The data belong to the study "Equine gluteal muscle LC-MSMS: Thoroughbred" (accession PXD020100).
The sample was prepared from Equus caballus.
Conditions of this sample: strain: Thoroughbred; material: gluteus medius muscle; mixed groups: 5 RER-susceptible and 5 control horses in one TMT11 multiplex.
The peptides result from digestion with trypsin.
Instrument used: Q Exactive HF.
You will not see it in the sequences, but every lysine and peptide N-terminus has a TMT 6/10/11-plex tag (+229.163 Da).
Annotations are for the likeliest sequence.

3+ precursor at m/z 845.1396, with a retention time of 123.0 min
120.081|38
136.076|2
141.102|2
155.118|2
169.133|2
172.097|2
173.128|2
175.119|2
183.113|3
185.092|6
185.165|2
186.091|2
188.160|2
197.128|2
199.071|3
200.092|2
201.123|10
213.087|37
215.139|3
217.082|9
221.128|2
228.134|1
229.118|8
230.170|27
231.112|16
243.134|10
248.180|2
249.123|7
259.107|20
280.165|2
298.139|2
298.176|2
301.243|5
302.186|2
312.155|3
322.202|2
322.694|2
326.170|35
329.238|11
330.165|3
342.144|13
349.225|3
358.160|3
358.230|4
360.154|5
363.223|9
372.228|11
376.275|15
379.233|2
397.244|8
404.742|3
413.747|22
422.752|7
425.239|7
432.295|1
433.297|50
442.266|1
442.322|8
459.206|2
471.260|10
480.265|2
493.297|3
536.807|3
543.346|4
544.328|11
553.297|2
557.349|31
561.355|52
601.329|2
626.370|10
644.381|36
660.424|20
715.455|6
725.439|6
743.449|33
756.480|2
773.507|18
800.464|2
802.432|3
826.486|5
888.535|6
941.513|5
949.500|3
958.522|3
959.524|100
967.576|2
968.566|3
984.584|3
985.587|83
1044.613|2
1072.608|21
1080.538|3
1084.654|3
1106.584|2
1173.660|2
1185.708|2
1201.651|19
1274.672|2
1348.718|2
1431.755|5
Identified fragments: 376.28 y1 +K, 433.30 y2 +G, 561.36 y3 +Q, 660.42 y4 +V, 773.51 y5 +L, 888.54 y6 +D, 985.59 y7 +P, 493.30 y7++, 1084.65 y8 +V, 1185.71 y9 +T, 329.24 b1 +V, 442.32 b2 +I, 557.35 b3 +D, 644.38 b4 +S, 743.45 b5 +V, 959.52 b7 +TD, 1072.61 b8 +L, 1201.65 b9 +E, 1348.72 b10 +F, 543.35 y3-H2O, 544.33 y3-NH3, 322.20 y4-NH3++, 756.48 y5-NH3, 967.58 y7-H2O, 968.57 y7-NH3, 626.37 b4-H2O, 725.44 b5-H2O, 826.49 b6-H2O, 941.51 b7-H2O, 1431.76 b11-H2O, 301.24 a1, 715.46 a5, 1044.61 a8, 1173.66 a9, 169.13 int VP-CO, 173.13 int VT-CO, 183.11 int VT-H2O, 185.09 int PD-CO, 197.13 int VP, 199.07 int TD-H2O, 201.12 int VT, 213.09 int PD, 215.14 int LE-CO, 217.08 int TD, 221.13 int FT-CO, 228.13 int VQ, 229.12 int ID, 231.11 int FT-H2O, 243.13 int LE, 249.12 int FT, 280.17 int TVP-H2O, 298.18 int TVP, 312.16 int VPD, 326.17 int PDL, 330.17 int TDL, 358.16 int DLE, 425.24 int VPDL, 459.21 int TDLE, 553.30 int PDLVQ, 120.08 imm(F), 230.17 intact tag
Interpretation: VIDSVTDLEFTVPDLVQGK
Posterior probability: 0.99
PTMs: only the fixed ones; Molecular formula: C109[13C]8H191N23[15N]2O36; Theoretical neutral mass: 2532.4093 Da; Bonds covered: 17 of 18; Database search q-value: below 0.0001; Protein: Titin (TTN, A0A5F5PKC5)